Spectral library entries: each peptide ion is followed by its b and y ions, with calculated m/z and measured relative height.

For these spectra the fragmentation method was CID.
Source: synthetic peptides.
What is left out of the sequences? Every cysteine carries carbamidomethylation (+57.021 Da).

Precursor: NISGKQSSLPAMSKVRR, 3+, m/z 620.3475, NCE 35
228.134 -> 40 [b2]
315.166 -> 10 [b3]
401.706 -> 10 [b8++]
472.777 -> 70 [y8++]
529.319 -> 30 [y9++]
542.293 -> 10 [b11++]
572.835 -> 80 [y10++]
607.814 -> 20 [b12++]
628.341 -> 20 [b6]
645.415 -> 10 [y5]
680.380 -> 270 [y12++]
744.427 -> 100 [y13++]
764.911 -> 10 [b15++]
772.938 -> 220 [y14++]
816.454 -> 999 [y15++]
842.962 -> 110 [b16++]
872.996 -> 10 [y16++]
915.489 -> 10 [b9]
944.546 -> 10 [y8]
1057.630 -> 10 [y9]

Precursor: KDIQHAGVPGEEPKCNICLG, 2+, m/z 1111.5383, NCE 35
485.272 -> 20 [b4]
622.331 -> 60 [b5]
638.787 -> 10 [y11++]
693.368 -> 90 [b6]
736.312 -> 20 [y6]
750.389 -> 40 [b7]
849.458 -> 879 [b8]
864.407 -> 20 [y7]
869.406 -> 30 [y16++]
880.923 -> 50 [b16++]
933.435 -> 20 [y17++]
937.465 -> 190 [b17++]
946.510 -> 20 [b9]
961.459 -> 340 [y8]
989.977 -> 140 [y18++]
1003.532 -> 40 [b10]
1017.480 -> 120 [b18++]
1047.491 -> 160 [y19++]
1074.022 -> 260 [b19++]
1090.502 -> 60 [y9]
1132.575 -> 90 [b11]
1219.545 -> 20 [y10]
1261.617 -> 280 [b12]
1276.566 -> 30 [y11]
1373.619 -> 999 [y12]
1472.687 -> 30 [y13]
1486.765 -> 50 [b14]
1529.709 -> 100 [y14]
1600.746 -> 90 [y15]
1646.796 -> 10 [b15]
1737.805 -> 40 [y16]

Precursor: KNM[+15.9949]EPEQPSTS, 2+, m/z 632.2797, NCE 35
207.098 -> 30 [y2]
390.181 -> 20 [b3]
391.182 -> 549 [y4]
485.719 -> 50 [b8++]
519.241 -> 280 [y5]
529.235 -> 20 [b9++]
579.758 -> 300 [b10++]
616.276 -> 10 [b5]
745.319 -> 390 [b6]
873.377 -> 999 [b7]
874.379 -> 450 [y8]
1057.462 -> 70 [b9]

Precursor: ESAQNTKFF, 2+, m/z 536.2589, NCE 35
166.086 -> 526 [y1]
217.082 -> 35 [b2]
271.652 -> 18 [y4++]
288.119 -> 35 [b3]
313.155 -> 999 [y2]
328.674 -> 35 [y5++]
380.185 -> 53 [b7++]
392.703 -> 70 [y6++]
416.178 -> 35 [b4]
428.222 -> 158 [y7++]
441.250 -> 333 [y3]
453.719 -> 876 [b8++]
471.738 -> 70 [y8++]
530.221 -> 35 [b5]
542.297 -> 105 [y4]
631.268 -> 70 [b6]
656.340 -> 421 [y5]
759.363 -> 403 [b7]
784.399 -> 88 [y6]
855.436 -> 140 [y7]
906.432 -> 543 [b8]

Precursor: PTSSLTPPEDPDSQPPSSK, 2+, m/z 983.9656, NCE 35
486.256 -> 20 [b5]
515.282 -> 140 [y5]
587.304 -> 140 [b6]
684.356 -> 10 [b7]
690.818 -> 40 [y13++]
730.373 -> 50 [y7]
741.341 -> 20 [y14++]
910.452 -> 30 [b9]
942.453 -> 220 [y9]
1025.479 -> 120 [b10]
1057.480 -> 40 [y10]
1237.558 -> 40 [b12]
1283.575 -> 40 [y12]
1380.628 -> 999 [y13]
1452.649 -> 160 [b14]
1481.675 -> 130 [y14]

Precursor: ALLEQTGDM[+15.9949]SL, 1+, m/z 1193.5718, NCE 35
427.255 -> 40 [b4]
538.218 -> 140 [y5]
555.314 -> 90 [b5]
639.265 -> 999 [y6]
656.361 -> 420 [b6]
713.383 -> 140 [b7]
767.324 -> 390 [y7]
828.410 -> 410 [b8]
896.367 -> 290 [y8]
975.445 -> 569 [b9]
1009.451 -> 470 [y9]
1062.477 -> 679 [b10]